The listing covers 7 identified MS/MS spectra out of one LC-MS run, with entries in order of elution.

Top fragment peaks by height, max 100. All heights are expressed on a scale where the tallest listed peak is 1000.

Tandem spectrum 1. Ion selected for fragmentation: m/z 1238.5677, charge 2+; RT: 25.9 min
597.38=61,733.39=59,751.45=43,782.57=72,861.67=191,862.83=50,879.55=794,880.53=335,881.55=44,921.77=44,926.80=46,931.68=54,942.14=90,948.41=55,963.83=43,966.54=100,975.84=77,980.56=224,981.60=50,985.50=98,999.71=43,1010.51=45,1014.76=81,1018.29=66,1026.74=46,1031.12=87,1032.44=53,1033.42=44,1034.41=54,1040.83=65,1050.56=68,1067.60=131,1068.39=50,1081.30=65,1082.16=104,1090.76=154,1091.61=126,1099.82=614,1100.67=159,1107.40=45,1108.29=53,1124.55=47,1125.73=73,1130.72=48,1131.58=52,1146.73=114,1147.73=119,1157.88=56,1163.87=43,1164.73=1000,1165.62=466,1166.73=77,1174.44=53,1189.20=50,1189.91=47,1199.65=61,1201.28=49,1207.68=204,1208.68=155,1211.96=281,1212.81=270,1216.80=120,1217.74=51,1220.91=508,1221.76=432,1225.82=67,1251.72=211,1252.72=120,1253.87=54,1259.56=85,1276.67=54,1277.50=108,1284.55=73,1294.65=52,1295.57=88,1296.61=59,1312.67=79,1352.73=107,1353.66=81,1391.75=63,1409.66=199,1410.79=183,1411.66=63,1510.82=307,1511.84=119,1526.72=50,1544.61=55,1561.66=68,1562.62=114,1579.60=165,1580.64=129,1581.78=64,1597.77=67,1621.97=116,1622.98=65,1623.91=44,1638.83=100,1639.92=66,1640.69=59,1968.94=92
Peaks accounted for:
y5: 597.38
y7 +GQ: 782.57
y8 +P: 879.55
y9 +T: 980.56
y10 +S: 1067.60
y11 +P: 1164.73
y12 +S: 1251.72
y13 +T: 1352.73
y15 +TG: 1510.82
y16 +Q: 1638.83
y19 +SNE: 1968.94
y21^2 +TQ: 1099.82
b8: 966.54
b10 +TG: 1124.55
b12 +TS: 1312.67
b13 +P: 1409.66
b15 +ST: 1597.77
y11-H2O: 1146.73
y11-NH3: 1147.73
y21-H2O^2: 1090.76
b8-H2O: 948.41
b10-NH3: 1107.40
b12-H2O: 1294.65
b12-NH3: 1295.57
a12: 1284.55
y8+i: 880.53
y9+i: 981.60
y11+i: 1165.62
y12+i: 1252.72
b12-NH3+i: 1296.61
y13+i: 1353.66
b13+i: 1410.79
y15+i: 1511.84
y16+i: 1639.92
Proposed peptide: YDTQSNEQTGTSPSTPGQHELAK (prob. 0.99)
PTMs: none
Explained intensity: 51%
Residues whose order the peaks leave open: Y1-D2, T3-Q4, S5-E7, T9-G10, G17-Q18, H19-K23

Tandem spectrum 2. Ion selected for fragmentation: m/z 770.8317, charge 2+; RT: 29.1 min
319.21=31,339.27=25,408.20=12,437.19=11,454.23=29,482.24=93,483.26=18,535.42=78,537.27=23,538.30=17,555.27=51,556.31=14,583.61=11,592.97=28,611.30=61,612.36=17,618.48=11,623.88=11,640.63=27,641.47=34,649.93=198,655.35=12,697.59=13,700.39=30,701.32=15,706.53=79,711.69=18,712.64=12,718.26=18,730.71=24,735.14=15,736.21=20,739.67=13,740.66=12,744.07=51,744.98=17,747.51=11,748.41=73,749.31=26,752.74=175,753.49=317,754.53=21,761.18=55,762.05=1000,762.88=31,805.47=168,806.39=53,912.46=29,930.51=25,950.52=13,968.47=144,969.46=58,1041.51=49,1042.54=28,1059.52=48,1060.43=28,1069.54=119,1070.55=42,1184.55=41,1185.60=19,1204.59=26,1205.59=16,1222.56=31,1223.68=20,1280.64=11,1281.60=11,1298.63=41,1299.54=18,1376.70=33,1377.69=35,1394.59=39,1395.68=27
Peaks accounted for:
y3 +GDK: 319.21
y4 +Y: 482.24
y5 +E: 611.30
y6 +H: 748.41
y7 +G: 805.47
y8 +Y: 968.47
y9 +T: 1069.54
y9^2: 535.42
y10 +D: 1184.55
y10^2: 592.97
y11 +N: 1298.63
y11^2: 649.93
y12^2 +L: 706.53
b8: 930.51
b9 +E: 1059.52
b10 +Y: 1222.56
b12 +GD: 1394.59
b3-H2O: 339.27
b4-H2O: 454.23
b5-H2O: 555.27
b8-H2O: 912.46
b9-H2O: 1041.51
b10-H2O: 1204.59
b12-H2O: 1376.70
b12-NH3: 1377.69
precursor-H2O^2: 762.05
y4+i: 483.26
y5+i: 612.36
y6+i: 749.31
y7+i: 806.39
y8+i: 969.46
b9+i: 1060.43
y9+i: 1070.55
y10+i: 1185.60
b10+i: 1223.68
y11+i: 1299.54
b12+i: 1395.68
Proposed peptide: ELNDTYGHEYGDK (prob. 0.99)
PTMs: none
Explained intensity: 72%
Residues whose order the peaks leave open: G11-D12

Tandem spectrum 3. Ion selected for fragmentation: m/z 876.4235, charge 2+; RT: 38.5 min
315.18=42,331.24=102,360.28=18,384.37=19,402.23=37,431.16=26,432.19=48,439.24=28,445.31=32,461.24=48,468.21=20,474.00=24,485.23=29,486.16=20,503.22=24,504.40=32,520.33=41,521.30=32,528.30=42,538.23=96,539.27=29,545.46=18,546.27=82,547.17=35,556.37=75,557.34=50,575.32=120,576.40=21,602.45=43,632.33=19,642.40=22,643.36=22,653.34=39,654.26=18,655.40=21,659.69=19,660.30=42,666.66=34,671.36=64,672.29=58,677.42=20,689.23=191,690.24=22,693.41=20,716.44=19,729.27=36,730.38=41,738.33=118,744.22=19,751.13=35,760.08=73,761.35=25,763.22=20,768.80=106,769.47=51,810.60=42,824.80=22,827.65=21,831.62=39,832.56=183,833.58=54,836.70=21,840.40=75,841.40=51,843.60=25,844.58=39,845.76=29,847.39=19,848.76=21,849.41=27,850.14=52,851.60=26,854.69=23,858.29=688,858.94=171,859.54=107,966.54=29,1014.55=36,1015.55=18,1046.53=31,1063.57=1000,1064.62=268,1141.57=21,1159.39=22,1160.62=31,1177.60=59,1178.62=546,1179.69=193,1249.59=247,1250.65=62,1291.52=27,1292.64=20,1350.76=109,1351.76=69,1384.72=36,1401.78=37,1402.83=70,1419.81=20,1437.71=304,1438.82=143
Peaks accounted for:
y3 +NVK: 360.28
y4 +T: 461.24
y5 +N: 575.32
y6 +Y: 738.33
y7 +L: 851.60
y8 +D: 966.54
y9 +P: 1063.57
y10 +D: 1178.62
y11 +A: 1249.59
y12 +T: 1350.76
y13 +S: 1437.71
y14^2 +V: 768.80
b3 +NTV: 315.18
b4 +S: 402.23
b5 +T: 503.22
b7 +AD: 689.23
b10 +PDL: 1014.55
b11 +Y: 1177.60
b12 +N: 1291.52
y9-NH3: 1046.53
b5-H2O: 485.23
b6-H2O: 556.37
b7-H2O: 671.36
a6: 546.27
y5+i: 576.40
b7+i: 690.24
b10+i: 1015.55
y9+i: 1064.62
y10+i: 1179.69
y11+i: 1250.65
b12+i: 1292.64
y12+i: 1351.76
y13+i: 1438.82
Proposed peptide: NTVSTADPDLYNTNVK (prob. 0.99)
PTMs: none
Explained intensity: 56%
Residues whose order the peaks leave open: N1-T2, N14-K16

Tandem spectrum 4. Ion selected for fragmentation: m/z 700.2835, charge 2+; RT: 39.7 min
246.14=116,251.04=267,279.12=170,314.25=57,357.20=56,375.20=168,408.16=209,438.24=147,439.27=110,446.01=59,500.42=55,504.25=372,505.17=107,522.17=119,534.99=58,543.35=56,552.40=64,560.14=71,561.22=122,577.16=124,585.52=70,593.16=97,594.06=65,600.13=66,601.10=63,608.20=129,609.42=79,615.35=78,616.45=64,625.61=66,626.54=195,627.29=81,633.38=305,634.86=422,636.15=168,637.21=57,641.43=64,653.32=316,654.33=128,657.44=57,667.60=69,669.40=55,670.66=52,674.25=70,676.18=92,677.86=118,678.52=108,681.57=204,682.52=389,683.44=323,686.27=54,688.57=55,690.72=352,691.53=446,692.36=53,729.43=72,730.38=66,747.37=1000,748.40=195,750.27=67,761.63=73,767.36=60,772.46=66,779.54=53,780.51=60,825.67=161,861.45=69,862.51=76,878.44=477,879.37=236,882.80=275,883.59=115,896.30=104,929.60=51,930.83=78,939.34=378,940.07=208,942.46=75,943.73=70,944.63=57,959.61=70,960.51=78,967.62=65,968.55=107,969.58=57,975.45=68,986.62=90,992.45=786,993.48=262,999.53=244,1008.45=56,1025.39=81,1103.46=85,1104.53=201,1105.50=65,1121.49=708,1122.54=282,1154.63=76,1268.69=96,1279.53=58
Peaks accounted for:
y2 +AR: 246.14
y3 +E: 375.20
y4 +E: 504.25
y5 +E: 633.38
y6 +N: 747.37
y7 +M: 878.44
y8 +N: 992.45
y9 +E: 1121.49
y9^2: 561.22
y10 +F: 1268.69
y10^2: 634.86
b2 +MF: 279.12
b3 +E: 408.16
b4 +N: 522.17
b5 +M: 653.32
b6 +N: 767.36
b7 +E: 896.30
b8 +E: 1025.39
y3-H2O: 357.20
y5-H2O: 615.35
y6-H2O: 729.43
y7-NH3: 861.45
y8-NH3: 975.45
y9-H2O: 1103.46
b5-NH3: 636.15
b6-NH3: 750.27
b8-NH3: 1008.45
a2: 251.04
precursor-H2O^2: 691.53
b5-NH3+i: 637.21
b5+i: 654.33
y6+i: 748.40
y8+i: 993.48
y9+i: 1122.54
Proposed peptide: MFENMNEEEAR (prob. 0.99)
PTMs: none
Explained intensity: 53%
Residues whose order the peaks leave open: A10-R11

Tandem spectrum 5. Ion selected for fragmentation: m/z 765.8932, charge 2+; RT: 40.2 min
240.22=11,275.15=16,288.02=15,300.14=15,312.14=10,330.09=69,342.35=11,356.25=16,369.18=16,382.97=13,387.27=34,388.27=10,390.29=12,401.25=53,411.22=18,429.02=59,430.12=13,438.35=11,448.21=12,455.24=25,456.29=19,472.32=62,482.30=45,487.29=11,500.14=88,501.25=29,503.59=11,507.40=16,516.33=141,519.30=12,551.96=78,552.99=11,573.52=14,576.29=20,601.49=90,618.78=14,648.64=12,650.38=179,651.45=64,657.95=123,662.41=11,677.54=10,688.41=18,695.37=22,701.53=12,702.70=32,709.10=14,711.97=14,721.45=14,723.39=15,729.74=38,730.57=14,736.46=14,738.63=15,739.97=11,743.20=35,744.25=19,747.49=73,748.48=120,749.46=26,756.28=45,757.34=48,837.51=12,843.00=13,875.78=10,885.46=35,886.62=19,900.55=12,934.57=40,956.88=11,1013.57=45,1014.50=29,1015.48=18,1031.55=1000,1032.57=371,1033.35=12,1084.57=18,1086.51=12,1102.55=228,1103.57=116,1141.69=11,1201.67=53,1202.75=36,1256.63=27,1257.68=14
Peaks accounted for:
y8: 934.57
y9 +P: 1031.55
y9^2: 516.33
y10 +A: 1102.55
y10^2: 551.96
y11 +V: 1201.67
y11^2: 601.49
y12^2 +I: 657.95
b3 +SEI: 330.09
b5 +VA: 500.14
b12: 1256.63
y9-H2O: 1013.57
b5-H2O: 482.30
a4: 401.25
a5: 472.32
b5+i: 501.25
y9+i: 1032.57
y10+i: 1103.57
y11+i: 1202.75
b12+i: 1257.68
Proposed peptide: SEIVAPPNFADDKK (prob. 0.99)
PTMs: none
Explained intensity: 64%
Residues whose order the peaks leave open: S1-E2, P7-D12

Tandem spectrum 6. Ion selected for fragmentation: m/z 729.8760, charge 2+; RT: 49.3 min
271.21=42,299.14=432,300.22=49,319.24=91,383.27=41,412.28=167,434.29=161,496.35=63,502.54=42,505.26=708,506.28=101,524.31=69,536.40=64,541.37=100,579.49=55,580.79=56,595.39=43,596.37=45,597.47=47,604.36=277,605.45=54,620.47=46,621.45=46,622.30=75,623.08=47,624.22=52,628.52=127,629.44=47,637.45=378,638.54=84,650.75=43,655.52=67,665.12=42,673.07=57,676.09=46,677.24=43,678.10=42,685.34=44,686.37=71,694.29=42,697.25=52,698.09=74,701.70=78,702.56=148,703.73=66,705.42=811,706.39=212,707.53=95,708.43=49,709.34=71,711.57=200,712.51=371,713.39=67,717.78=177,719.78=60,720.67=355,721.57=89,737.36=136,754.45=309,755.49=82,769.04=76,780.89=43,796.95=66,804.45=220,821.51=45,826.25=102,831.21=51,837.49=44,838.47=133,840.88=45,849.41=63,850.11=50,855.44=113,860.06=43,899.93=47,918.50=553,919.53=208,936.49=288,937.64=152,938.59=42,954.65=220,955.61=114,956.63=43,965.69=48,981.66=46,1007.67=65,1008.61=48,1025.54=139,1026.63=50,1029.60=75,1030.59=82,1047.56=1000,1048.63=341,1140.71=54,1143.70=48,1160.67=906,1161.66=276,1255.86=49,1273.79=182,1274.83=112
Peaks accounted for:
y3 +DGK: 319.24
y4 +D: 434.29
y5 +A: 505.26
y6 +V: 604.36
y7 +T: 705.42
y8 +V: 804.45
y9 +N: 918.50
y10 +E: 1047.56
y11 +L: 1160.67
y12 +L: 1273.79
b3 +NAL: 299.14
b4 +L: 412.28
b5 +E: 541.37
b6 +N: 655.52
b7 +V: 754.45
b8 +T: 855.44
b9 +V: 954.65
b10 +A: 1025.54
b11 +D: 1140.71
y10-H2O: 1029.60
y10-NH3: 1030.59
y11-NH3: 1143.70
b7-NH3: 737.36
b8-H2O: 837.49
b8-NH3: 838.47
b9-H2O: 936.49
b10-H2O: 1007.67
a3: 271.21
y12^2 or b6-H2O: 637.45
precursor-H2O^2: 720.67
y5+i: 506.28
y6+i: 605.45
y7+i: 706.39
b7+i: 755.49
y9+i: 919.53
b9-H2O+i: 937.64
b9+i: 955.61
b10+i: 1026.63
y10+i: 1048.63
y11+i: 1161.66
y12+i: 1274.83
Proposed peptide: NALLENVTVADDGK (prob. 0.99)
PTMs: none
Explained intensity: 71%
Residues whose order the peaks leave open: N1-A2, D12-K14

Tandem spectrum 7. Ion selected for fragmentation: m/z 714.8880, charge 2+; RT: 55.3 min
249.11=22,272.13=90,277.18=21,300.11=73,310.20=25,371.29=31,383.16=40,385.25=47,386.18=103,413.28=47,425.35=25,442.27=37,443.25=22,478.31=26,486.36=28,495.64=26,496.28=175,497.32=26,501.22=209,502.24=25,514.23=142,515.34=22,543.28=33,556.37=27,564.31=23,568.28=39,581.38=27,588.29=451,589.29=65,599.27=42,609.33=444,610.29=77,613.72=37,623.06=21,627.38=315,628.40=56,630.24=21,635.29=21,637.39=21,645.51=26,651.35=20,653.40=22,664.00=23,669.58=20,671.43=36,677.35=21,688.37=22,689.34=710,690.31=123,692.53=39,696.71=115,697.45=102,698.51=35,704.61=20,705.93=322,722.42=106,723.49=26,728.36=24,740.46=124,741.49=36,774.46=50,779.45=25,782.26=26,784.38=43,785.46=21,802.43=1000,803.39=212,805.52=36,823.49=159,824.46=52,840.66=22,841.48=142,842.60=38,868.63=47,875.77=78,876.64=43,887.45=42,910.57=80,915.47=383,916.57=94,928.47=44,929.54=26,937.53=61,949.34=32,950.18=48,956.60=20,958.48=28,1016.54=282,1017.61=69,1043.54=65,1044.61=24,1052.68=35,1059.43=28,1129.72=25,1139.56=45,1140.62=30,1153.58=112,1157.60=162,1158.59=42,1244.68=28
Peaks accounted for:
y3 +NPR: 386.18
y4 +D: 501.22
y5 +S: 588.29
y6 +T: 689.34
y7 +I: 802.43
y8 +I: 915.47
y9 +T: 1016.54
y11 +DL: 1244.68
b3 +LAD: 300.11
b4 +L: 413.28
b5 +T: 514.23
b6 +I: 627.38
b7 +I: 740.46
b8 +T: 841.48
b9 +S: 928.47
b10 +D: 1043.54
b11 +N: 1157.60
y7-H2O: 784.38
b5-H2O: 496.28
b6-H2O: 609.33
b7-H2O: 722.42
b8-H2O: 823.49
b9-H2O: 910.57
b11-H2O: 1139.56
a4: 385.25
a5: 486.36
y2 or a3: 272.13
precursor-H2O^2: 705.93
b5-H2O+i: 497.32
y4+i: 502.24
b5+i: 515.34
y5+i: 589.29
b6-H2O+i: 610.29
b6+i: 628.40
y6+i: 690.31
b7-H2O+i: 723.49
b7+i: 741.49
y7+i: 803.39
b8-H2O+i: 824.46
b8+i: 842.60
y8+i: 916.57
b9+i: 929.54
y9+i: 1017.61
b10+i: 1044.61
b11+i: 1158.59
Proposed peptide: LADLTIITSDNPR (prob. 0.99)
PTMs: none
Explained intensity: 78%
Residues whose order the peaks leave open: L1-A2, P12-R13

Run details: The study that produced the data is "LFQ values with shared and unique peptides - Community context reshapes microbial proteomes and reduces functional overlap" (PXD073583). Digestion of the proteins employed trypsin. The data were collected using CID fragmentation. Fragment tolerance: 0.5 m/z.